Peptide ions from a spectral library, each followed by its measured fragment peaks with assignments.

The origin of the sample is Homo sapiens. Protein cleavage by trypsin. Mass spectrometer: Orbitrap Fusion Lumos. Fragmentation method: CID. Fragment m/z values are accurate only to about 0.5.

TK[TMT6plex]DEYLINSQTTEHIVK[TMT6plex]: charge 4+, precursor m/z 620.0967
230.2 | 14 b(2)^2+ / 343.2 | 9 / 376.3 | 26 y(1) / 419.9 | 7 / 424.7 | 11 y(9)^3+ or b(5)-H2O^2+ / 433.8 | 9 b(5)^2+
442.3 | 8 b(2)-NH3 / 455.9 | 13 / 459.3 | 7 b(2) / 472.3 | 7 / 473.4 | 7 / 475.3 | 17 y(2)
476.4 | 13 / 478.4 | 7 y(6)^2+ / 481.4 | 51 / 490.4 | 61 b(6)^2+ / 494.5 | 14 / 500.4 | 14 y(11)^3+
528.9 | 17 y(7)^2+ / 532.5 | 21 / 538.1 | 58 y(12)^3+ / 539.4 | 12 / 546.9 | 64 b(7)^2+ / 571.3 | 9 y(3)-NH3
574.4 | 10 b(3) / 585.2 | 11 / 586.6 | 8 / 592.6 | 32 y(13)^3+ or y(8)^2+ / 593.4 | 10 / 595.1 | 14
602.3 | 9 / 603.9 | 15 b(8)^2+ / 611.2 | 37 / 636.5 | 46 y(9)^2+ / 647.6 | 7 b(9)^2+ / 659.2 | 9
668.4 | 12 / 684.6 | 43 / 685.4 | 17 / 692.6 | 8 / 693.4 | 100 y(10)^2+ / 694.0 | 77
700.4 | 9 / 701.6 | 19 b(16)^3+ / 703.4 | 12 b(4) / 741.2 | 37 / 741.9 | 24 / 750.1 | 84 y(11)^2+
751.0 | 12 / 797.6 | 23 / 798.4 | 10 / 806.5 | 18 y(12)^2+ / 807.1 | 17 / 866.4 | 12 b(5)
888.2 | 13 y(13)^2+ / 896.5 | 14 / 897.5 | 9 / 945.6 | 6 b(14)^2+ / 961.5 | 6 b(6)-H2O / 979.5 | 16 b(6)
1081.6 | 12 / 1082.7 | 17 / 1083.6 | 15 / 1084.6 | 11
Confidence in the match: confident

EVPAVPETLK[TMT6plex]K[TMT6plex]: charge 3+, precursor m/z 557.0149
229.1 | 1 / 268.2 | 2 / 367.3 | 1 / 376.2 | 3 y(1) / 379.2 | 2 b(4)-H2O / 450.3 | 3
478.3 | 10 b(5)-H2O / 479.3 | 2 b(5)-H2O iso1 / 481.1 | 100 y(9)^3+ / 482.1 | 1 / 496.2 | 7 b(5) / 497.2 | 2 b(5) iso1
511.3 | 1 / 521.2 | 1 / 522.1 | 29 / 523.4 | 4 / 524.5 | 1 / 530.9 | 1
539.1 | 3 y(5)^2+ / 540.4 | 1 / 545.0 | 1 / 548.1 | 3 / 586.8 | 1 / 587.5 | 72 y(6)^2+
588.6 | 2 / 591.3 | 1 / 636.9 | 1 / 721.1 | 18 y(9)^2+ / 727.0 | 2
Confidence in the match: confident

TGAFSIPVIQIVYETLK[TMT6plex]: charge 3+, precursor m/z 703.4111
376.2 | 72 y(1) / 377.2 | 19 / 378.2 | 2 / 412.2 | 4 / 432.9 | 2 / 441.9 | 2
489.3 | 17 y(2) / 490.2 | 4 y(2) iso1 / 559.2 | 11 b(6)-H2O / 560.2 | 4 b(6)-H2O iso1 / 564.6 | 4 / 577.2 | 17 b(6)
578.2 | 9 / 590.4 | 11 y(3) / 591.4 | 3 y(3) iso1 / 612.1 | 5 y(8)^2+ / 613.8 | 5 b(12)^2+ / 614.4 | 6
650.4 | 3 / 668.8 | 2 / 681.8 | 2 / 685.6 | 2 / 686.5 | 3 b(13)-H2O^2+ / 691.6 | 4
717.2 | 2 / 719.3 | 5 y(4) / 720.4 | 3 y(4) iso1 / 757.4 | 7 / 758.0 | 25 y(11)-NH3^2+ or y(11)-H2O^2+ / 758.7 | 2
760.2 | 5 / 761.1 | 2 / 766.8 | 36 y(11)^2+ / 788.2 | 2 / 796.8 | 2 / 801.3 | 4
802.0 | 19 / 810.8 | 24 b(15)^2+ / 811.5 | 4 / 814.5 | 5 / 823.1 | 2 / 848.7 | 2
849.5 | 2 / 858.2 | 100 b(16)-H2O^2+ / 859.0 | 30 / 867.2 | 42 b(16)^2+ / 868.0 | 12 / 869.2 | 2
882.5 | 4 y(5) / 883.5 | 3 / 887.4 | 2 / 931.3 | 3 / 942.5 | 3 / 943.5 | 4
981.5 | 2 y(6) / 1025.6 | 2 / 1026.6 | 3 / 1043.6 | 2 / 1044.5 | 2 / 1128.6 | 3
1138.5 | 2 / 1139.6 | 2 / 1227.7 | 3 / 1602.8 | 2
Confidence in the match: confident